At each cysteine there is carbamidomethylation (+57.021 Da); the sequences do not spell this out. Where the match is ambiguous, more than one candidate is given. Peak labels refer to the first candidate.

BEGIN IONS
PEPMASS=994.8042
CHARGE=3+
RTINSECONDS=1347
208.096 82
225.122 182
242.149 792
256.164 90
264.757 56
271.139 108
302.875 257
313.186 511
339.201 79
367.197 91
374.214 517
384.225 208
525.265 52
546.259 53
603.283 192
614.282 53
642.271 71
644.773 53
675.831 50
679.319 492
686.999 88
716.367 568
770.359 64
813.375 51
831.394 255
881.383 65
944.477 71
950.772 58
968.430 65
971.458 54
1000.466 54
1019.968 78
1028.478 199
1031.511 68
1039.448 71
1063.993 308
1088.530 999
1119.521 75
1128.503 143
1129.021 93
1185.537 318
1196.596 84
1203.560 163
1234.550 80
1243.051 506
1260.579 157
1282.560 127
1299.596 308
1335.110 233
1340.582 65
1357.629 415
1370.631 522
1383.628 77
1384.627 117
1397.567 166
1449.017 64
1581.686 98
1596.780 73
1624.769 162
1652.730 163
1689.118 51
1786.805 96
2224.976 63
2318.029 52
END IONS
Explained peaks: 225.122 b2-NH3, 242.149 b2, 256.164 internal-AAL, 271.139 internal-QAA, 313.186 b3, 367.197 b4-NH3, 374.214 y4, 384.225 b4, 546.259 y6, 603.283 y7, 679.319 y15++, 716.367 y8, 831.394 y9, 944.477 y10, 971.458 y20++, 1019.968 y22-NH3++, 1028.478 y22++, 1031.511 y11, 1063.993 y23++, 1088.530 y12, 1185.537 y25++, 1196.596 b12, 1203.560 y13, 1243.051 y26++, 1260.579 y14, 1299.596 y27++, 1335.110 y28++, 1357.629 y15, 1370.631 y29++, 1596.780 a16, 1624.769 b16
Best candidate: LQAALDNEAGGRPAMEPGN(deam)GSLDLGGDAAGR picked at isotope +1 [0.90]
Modified residues: deamidation on N19
Elemental formula: C121H197N39O47S
Calculated mass: 2980.3945 Da
Matched intensity: 76%

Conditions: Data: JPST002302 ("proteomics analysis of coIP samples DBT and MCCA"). The sample under study is from Mus musculus. The proteins underwent trypsin digestion. Fragmentation by HCD; spectra measured on Q Exactive.